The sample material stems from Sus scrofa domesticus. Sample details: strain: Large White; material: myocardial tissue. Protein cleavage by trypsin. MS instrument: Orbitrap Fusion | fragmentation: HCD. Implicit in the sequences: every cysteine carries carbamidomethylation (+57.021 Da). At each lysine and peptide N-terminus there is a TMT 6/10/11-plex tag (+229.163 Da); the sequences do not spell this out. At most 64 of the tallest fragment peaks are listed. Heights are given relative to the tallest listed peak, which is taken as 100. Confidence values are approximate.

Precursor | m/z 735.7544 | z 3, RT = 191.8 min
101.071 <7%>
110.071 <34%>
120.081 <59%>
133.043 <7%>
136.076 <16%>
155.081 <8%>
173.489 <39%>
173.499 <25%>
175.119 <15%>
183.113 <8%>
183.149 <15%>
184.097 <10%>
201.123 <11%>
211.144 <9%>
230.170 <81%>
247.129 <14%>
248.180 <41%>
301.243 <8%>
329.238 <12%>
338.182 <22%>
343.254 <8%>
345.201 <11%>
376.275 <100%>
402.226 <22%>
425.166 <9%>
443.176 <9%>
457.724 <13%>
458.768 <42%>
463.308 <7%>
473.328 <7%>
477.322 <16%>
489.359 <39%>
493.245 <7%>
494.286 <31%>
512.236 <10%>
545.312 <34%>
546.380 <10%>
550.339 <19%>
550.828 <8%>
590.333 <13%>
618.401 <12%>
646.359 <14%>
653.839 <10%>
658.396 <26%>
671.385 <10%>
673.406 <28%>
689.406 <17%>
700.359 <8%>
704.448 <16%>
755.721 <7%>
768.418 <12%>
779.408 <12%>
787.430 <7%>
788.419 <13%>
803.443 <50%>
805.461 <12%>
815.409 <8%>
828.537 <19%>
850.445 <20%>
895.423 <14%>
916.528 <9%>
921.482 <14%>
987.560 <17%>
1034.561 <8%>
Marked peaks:
376.28,y1
230.17,cleaved tag
803.44,b6
850.45,y6
550.34,y3
987.56,b8
689.41,b5
921.48,y7
590.33,b4
779.41,y5
671.39,b5-18
916.53,b7
1034.56,y8
463.31,y2
ID: STTAVNLALALAANDSSK
Confidence in the match: 0.99
Mods: only the fixed ones | Chemical formula: C89[13C]8H167N23[15N]2O32 | Theoretical neutral mass: 2204.2418 Da | Precursor mass error: -0.2 ppm | Matched intensity: 31% | Backbone bonds with an ion: 12 of 17 | Measured neutral mass: 2204.241 Da | Order not fixed by the main ion series: S1-A4, L9-A10, N14-D15